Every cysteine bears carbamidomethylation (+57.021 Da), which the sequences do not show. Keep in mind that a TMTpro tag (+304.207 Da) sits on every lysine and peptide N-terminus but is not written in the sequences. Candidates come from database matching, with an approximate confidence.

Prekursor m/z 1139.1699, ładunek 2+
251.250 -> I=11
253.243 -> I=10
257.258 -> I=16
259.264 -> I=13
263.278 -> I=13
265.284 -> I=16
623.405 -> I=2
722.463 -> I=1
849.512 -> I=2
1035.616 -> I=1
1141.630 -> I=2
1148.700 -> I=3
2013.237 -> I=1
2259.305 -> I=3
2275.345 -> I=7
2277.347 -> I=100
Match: GIFVQSVLPYFVATK (confidence 90%)
PTMs: only the fixed ones | Formula: C98[13C]14H175N19[15N]4O26 | Calculated monoisotopic mass: 2276.3430 Da | Error: -7.8 ppm | Intensity explained: 54% | Cleavages seen: 4 of 14 | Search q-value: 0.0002 | Neutral mass: 2276.325 Da | Stretches of unproven order: G1-Q5, S6-V7, P9-V12, A13-K15
Peak labels: 623.405 = y(3), 849.512 = b(5), 1035.616 = b(7), 1148.700 = b(8), 2277.347 = p

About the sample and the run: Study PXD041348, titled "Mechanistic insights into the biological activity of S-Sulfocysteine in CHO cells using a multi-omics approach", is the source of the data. Organism of origin: Cricetulus griseus. Sample conditions: run type: fraction series; strain: CHO-K1 GS; material: cells; extract: tryptic peptides, high pH reversed-phase fraction; fraction: fraction 4. Proteins were subjected to digestion with trypsin. The data come from timsTOF Pro.